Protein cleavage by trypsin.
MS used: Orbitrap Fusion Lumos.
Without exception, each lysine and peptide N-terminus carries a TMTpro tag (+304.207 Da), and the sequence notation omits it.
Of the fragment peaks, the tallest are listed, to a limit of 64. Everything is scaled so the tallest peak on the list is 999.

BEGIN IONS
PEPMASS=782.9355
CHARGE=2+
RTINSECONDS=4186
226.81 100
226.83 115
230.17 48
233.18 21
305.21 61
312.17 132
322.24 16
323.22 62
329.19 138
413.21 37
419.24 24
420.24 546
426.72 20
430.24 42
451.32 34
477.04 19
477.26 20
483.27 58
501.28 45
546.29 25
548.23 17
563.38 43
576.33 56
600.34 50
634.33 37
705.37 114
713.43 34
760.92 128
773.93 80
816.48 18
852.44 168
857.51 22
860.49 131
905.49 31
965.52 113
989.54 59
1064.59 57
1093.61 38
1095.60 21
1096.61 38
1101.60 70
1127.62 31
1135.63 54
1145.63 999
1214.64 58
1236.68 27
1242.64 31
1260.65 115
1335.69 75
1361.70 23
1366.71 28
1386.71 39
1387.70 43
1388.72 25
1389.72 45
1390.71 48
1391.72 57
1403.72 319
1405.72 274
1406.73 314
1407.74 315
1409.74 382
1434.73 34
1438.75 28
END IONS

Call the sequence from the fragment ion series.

Given a precursor m/z of 782.9355 and a charge of 2+, the neutral mass equals 1563.856 Da.

From a start of water plus a proton (19.018), the y ions read from the C-terminal end:
y ion 329.19: +310.17 = residues left unassigned
y ion 430.24: +101.05 = T
y ion 501.28: +71.04 = A
y ion 600.34: +99.06 = V
y ion 713.43: +113.09 = L/I
y ion 860.49: +147.06 = F
y ion 989.54: +129.05 = E
y ion 1145.63: +156.09 = tentatively R, or G + V, order unknown
Step from the final y ion to the whole peptide (MH+): 419.23 = a mass that would fit D, after taking off the terminal +304.21

b series read N-terminus first; origin at a proton (1.007):
b1 420.24: +419.23 = a mass that would fit D, after taking off the terminal +304.21
b2 477.26: +57.02 = G
b3 576.33: +99.07 = V
b4 705.37: +129.04 = E
b5 852.44: +147.07 = F
b6 965.52: +113.08 = L/I
b7 1064.59: +99.07 = V
b8 1135.63: +71.04 = A
b9 1236.68: +101.05 = T
Subtract the last b ion from the whole peptide (MH+, less water): 310.17 = residues left unassigned

Partial sequence: {419.23}GVEFLVAT{310.17}. L = Leu or Ile.

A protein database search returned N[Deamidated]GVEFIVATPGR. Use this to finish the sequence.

419.23: [TMTpro]-N[Deamidated], 419.234 by calculation
310.17: PGR, 310.175 by calculation
The peptide's calculated mass is 1563.858 Da.

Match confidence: 99%
Peak assignments: y3 at 329.19; y4 at 430.24; y5 at 501.28; y6 at 600.34; y7 at 713.43; y8 at 860.49; y9 at 989.54; y11 at 1145.63; b1 at 420.24; b2 at 477.26; b3 at 576.33; b4 at 705.37; b5 at 852.44; b6 at 965.52; b7 at 1064.59; b8 at 1135.63; b9 at 1236.68; y3-NH3 at 312.17; y4-NH3 at 413.21; y5-H2O at 483.27; y11-H2O at 1127.62; prec-H2O++ at 773.93; cleaved tag at 305.21